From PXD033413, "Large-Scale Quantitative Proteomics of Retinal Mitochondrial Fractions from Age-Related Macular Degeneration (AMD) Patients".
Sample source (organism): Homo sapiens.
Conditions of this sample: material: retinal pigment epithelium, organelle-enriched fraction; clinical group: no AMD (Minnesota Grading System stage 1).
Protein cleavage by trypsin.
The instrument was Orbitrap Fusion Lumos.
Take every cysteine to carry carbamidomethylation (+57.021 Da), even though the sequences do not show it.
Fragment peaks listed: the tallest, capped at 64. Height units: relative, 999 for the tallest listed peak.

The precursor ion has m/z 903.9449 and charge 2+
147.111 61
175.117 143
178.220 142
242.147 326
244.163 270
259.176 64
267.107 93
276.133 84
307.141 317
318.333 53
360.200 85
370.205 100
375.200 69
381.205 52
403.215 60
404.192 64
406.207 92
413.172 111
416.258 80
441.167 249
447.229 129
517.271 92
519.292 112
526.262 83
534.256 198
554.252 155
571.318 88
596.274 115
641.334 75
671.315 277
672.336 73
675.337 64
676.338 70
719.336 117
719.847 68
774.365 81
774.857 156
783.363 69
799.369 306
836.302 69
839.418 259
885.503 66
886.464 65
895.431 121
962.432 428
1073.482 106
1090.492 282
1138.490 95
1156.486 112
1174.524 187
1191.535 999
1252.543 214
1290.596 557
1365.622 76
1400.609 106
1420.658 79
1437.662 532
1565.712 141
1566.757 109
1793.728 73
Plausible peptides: {"GAIQFVTQYQHSSGQR": 0.99}
Mods: none
Chemical formula: C78H119N25O25
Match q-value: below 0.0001
Protein match: Protein transport protein Sec23A (SEC23A, Q15436)
Protein positions: 477-492
Species: Homo sapiens
Precursor neutral mass: 1805.875 Da
Peak labels: 1191.535 -> y10 | 1290.596 -> y11 | 1437.662 -> y12 | 962.432 -> y8 | 242.147 -> b3 | 799.369 -> y7 | 1090.492 -> y9 | 671.315 -> y6 | 534.256 -> y5 | 1174.524 -> y10-NH3 | 774.857 -> y13-NH3++ | 175.117 -> y1 | 1565.712 -> y13 | 447.229 -> y4 | 895.431 -> p-NH3++ | 719.336 -> y12++ | 596.274 -> y10++ | 370.205 -> b4 | 517.271 -> b5 | 360.200 -> y3 | 276.133 -> int(QF) | 774.365 -> y13-H2O++ | 1420.658 -> y12-NH3 | 783.363 -> y13++ | 375.200 -> int(QFV)